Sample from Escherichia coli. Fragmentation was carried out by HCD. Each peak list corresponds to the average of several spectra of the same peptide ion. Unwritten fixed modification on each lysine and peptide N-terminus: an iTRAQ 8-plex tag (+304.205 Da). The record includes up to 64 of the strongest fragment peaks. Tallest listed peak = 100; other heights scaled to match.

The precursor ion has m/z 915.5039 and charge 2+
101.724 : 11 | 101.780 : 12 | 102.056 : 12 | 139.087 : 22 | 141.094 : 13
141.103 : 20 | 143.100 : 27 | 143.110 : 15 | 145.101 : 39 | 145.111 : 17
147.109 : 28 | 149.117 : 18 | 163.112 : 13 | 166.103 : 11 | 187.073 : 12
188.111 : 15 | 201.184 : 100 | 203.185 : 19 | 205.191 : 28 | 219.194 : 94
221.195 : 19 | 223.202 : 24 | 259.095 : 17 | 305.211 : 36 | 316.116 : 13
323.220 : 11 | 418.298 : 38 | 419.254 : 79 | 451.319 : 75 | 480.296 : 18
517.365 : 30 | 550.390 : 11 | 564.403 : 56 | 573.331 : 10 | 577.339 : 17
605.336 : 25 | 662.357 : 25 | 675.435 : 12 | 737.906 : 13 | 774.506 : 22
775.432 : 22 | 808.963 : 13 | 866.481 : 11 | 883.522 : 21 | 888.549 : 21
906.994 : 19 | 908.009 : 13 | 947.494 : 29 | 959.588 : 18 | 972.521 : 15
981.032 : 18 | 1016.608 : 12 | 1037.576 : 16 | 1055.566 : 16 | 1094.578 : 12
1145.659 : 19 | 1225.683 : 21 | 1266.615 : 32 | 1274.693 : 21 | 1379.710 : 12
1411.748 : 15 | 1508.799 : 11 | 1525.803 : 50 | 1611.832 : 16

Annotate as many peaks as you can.
451.319 y1 +K; 564.403 y2 +L; 883.522 y5 +FGD; 1055.566 y7 +GD; 1225.683 y9 +GI; 1411.748 y10 +W; 419.254 b1 +N; 605.336 b2 +W; 662.357 b3 +G; 775.432 b4 +I; 947.494 b6 +GD; 1094.578 b7 +F; 1266.615 b9 +GD; 1379.710 b10 +L; 866.481 y5-NH3; 1037.576 y7-H2O; 577.339 a2; 906.994 prec-NH3 2+; 305.211 intact tag

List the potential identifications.
NWGIGDFGDLK - 99%

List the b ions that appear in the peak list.
b1, b2, b3, b4, b6, b7, b9 and b10.

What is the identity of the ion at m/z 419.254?
The ion b1 accounts for m/z 419.254: the first residue (N), charge 1+.

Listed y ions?
y1, y2, y5, y7, y9 and y10.